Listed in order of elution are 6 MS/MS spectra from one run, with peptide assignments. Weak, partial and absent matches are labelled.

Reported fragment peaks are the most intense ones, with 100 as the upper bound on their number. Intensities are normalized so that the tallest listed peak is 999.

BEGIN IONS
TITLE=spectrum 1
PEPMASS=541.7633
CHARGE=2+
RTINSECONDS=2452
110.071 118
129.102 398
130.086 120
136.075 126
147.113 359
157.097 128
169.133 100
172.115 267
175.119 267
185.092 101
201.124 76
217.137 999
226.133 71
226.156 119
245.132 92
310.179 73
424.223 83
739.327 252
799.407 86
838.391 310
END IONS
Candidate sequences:
1) MIVGEENYK	95%
Peak labels: 147.113 is y1, 310.179 is y2, 424.223 is y3, 739.327 is y6, 838.391 is y7, 245.132 is b2, 129.102 is y1-H2O, 130.086 is y1-NH3, 217.137 is a2, 157.097 is internal VG, 136.075 is immonium Y

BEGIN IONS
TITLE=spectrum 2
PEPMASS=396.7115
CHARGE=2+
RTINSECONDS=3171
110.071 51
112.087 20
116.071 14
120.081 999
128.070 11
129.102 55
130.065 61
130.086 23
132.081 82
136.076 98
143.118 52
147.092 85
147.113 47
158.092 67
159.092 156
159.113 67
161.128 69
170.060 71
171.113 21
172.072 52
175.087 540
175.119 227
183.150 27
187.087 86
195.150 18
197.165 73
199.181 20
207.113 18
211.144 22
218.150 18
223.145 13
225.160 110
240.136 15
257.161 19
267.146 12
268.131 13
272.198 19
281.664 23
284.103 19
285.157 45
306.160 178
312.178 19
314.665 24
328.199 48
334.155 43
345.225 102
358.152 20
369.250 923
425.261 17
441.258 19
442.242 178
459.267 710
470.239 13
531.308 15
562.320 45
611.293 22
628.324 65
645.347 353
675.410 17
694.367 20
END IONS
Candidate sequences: unidentified

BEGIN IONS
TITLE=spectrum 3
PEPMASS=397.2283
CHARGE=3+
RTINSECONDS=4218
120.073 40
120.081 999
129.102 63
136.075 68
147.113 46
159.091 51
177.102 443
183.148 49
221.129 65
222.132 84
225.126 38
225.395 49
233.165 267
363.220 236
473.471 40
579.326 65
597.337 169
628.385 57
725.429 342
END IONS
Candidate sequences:
1) GFFIPIRPDK	65%
Peak labels: 147.113 is y1, 628.385 is y5, 725.429 is y6, 363.220 is y6^2, 129.102 is y1-H2O, 177.102 is a2, 579.326 is internal PIRPD, 120.081 is immonium F

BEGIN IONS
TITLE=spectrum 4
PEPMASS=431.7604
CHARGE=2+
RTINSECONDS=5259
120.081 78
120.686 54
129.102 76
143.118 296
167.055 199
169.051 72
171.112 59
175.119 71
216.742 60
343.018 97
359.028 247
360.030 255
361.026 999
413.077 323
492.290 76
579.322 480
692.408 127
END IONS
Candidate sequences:
1) GLLSFLGR	65%
2) AVTVFGIR	25%
Peak labels under the best match: 175.119 is y1, 492.290 is y4, 579.322 is y5, 692.408 is y6, 171.112 is b2, 143.118 is a2, 120.081 is immonium F

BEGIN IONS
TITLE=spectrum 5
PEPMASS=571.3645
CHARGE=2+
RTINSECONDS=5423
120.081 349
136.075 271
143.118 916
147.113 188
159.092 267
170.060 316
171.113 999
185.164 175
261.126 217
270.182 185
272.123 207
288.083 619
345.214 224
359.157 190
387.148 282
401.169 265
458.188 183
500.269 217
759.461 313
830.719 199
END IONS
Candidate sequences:
1) GIVLDASILLK	75%
Peak labels: 147.113 is y1, 759.461 is y7, 171.113 is b2, 270.182 is b3, 143.118 is a2

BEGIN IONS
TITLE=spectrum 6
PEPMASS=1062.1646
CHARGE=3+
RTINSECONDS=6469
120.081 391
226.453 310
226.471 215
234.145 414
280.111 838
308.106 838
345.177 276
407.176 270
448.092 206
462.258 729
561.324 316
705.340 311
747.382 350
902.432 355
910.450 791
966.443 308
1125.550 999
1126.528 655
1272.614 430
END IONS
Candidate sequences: not identified

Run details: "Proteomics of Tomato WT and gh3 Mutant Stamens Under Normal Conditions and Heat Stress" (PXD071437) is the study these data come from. Species: Solanum lycopersicum. Proteomes of tomato Micro-Tom wild type and gh3 mutant stamens are compared. Stamens from 10 mm buds were sampled under normal conditions and after 5 days of heat stress. The design tests genotype and heat effects. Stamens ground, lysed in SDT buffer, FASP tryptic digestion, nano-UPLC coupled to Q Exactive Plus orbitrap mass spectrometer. Sample conditions: strain: Micro-Tom; material: stamens from 10 mm floral buds. Digest: trypsin.